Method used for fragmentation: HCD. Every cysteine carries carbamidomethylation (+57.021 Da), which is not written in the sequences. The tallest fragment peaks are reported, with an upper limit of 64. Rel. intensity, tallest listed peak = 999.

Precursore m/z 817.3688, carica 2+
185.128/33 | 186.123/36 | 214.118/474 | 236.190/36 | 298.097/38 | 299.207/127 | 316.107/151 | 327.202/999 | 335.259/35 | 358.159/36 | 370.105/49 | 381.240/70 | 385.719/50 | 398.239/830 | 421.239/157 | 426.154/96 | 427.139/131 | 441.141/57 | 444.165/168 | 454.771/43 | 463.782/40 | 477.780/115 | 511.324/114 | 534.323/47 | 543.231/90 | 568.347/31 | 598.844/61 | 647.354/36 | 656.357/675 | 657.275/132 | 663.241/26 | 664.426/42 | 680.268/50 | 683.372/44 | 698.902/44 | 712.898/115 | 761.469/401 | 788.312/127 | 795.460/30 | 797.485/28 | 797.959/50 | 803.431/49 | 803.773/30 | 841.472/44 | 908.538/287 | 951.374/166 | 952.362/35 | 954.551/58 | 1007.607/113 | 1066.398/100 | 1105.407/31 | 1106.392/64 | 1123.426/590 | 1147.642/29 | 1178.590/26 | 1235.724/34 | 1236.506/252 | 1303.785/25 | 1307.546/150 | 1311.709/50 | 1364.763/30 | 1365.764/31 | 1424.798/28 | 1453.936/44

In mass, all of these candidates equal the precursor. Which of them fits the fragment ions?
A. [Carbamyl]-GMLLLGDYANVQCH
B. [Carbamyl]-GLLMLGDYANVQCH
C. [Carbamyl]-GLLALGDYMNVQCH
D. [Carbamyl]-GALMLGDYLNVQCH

Choice C ([Carbamyl]-GLLALGDYMNVQCH). Series b and y, matched ions: 4 for A, 7 for B, 16 for C and 4 for D.

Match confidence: fairly confident, 90%
Annotation: internal LA (185.13), a2 (186.12), b2 (214.12), y2-H2O (298.10), a3 (299.21), y2 (316.11), b3 (327.20), b4 (398.24), y3-H2O (426.15), y3-NH3 (427.14), y3 (444.17), b5 (511.32), y4 (543.23), b6 (568.35), y5 (657.28), b7 (683.37), y6 (788.31), y7 (951.37), y8 (1066.40), y9-H2O (1105.41), y9-NH3 (1106.39), y9 (1123.43), y10 (1236.51), y11 (1307.55)